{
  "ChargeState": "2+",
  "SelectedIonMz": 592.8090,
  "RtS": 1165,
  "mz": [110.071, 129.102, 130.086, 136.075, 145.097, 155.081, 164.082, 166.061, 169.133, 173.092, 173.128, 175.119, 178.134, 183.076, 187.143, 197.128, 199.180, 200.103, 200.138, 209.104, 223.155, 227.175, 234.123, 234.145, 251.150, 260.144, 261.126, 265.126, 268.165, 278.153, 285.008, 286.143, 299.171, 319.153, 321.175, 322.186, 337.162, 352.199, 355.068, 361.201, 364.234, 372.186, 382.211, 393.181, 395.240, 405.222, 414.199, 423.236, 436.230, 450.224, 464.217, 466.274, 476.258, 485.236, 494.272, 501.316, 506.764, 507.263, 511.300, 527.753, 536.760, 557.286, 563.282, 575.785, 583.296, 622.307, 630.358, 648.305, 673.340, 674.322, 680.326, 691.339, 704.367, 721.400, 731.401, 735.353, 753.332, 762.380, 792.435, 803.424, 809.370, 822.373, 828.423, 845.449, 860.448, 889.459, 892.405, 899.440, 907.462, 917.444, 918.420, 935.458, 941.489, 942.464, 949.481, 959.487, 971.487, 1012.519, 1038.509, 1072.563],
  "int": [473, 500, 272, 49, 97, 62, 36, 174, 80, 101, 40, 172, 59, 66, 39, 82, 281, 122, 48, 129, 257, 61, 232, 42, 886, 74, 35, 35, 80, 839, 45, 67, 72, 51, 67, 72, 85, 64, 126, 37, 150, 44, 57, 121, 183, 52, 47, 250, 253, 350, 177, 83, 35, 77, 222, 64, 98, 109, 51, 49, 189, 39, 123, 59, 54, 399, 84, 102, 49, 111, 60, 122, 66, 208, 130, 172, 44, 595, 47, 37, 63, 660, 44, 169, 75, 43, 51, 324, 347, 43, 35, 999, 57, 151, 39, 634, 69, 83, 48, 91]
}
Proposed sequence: ATLHAQVADMK
How sure: 0.99
Cleavages seen: 10 of 10
Specificity: one end was not made by the enzyme
Order taken from the database: none
Peaks accounted for: 278.153 y(2); 393.181 y(3); 464.217 y(4); 563.282 y(5); 691.339 y(6); 762.380 y(7); 899.440 y(8); 450.224 y(8)^2; 1012.519 y(9); 506.764 y(9)^2; 557.286 y(10)^2; 173.092 b(2); 423.236 b(4); 494.272 b(5); 721.400 b(7); 361.201 b(7)^2; 792.435 b(8); 907.462 b(9); 1038.509 b(10); 129.102 y(1)-18; 130.086 y(1)-17; 260.144 y(2)-18; 261.126 y(2)-17; 673.340 y(6)-18; 674.322 y(6)-17; 155.081 b(2)-18; 268.165 b(3)-18; 405.222 b(4)-18; 476.258 b(5)-18; 704.367 b(7)-17; 352.199 b(7)-18^2; 889.459 b(9)-18; 145.097 a(2); 395.240 a(4); 466.274 a(5); 299.171 AQV internal; 322.186 LHA internal; 337.162 HAQ internal; 414.199 QVAD internal; 436.230 HAQV internal; 110.071 imm H; 507.263 y(9)^2 isotope

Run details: Enzyme: trypsin. Acquired on Orbitrap Fusion Lumos with HCD.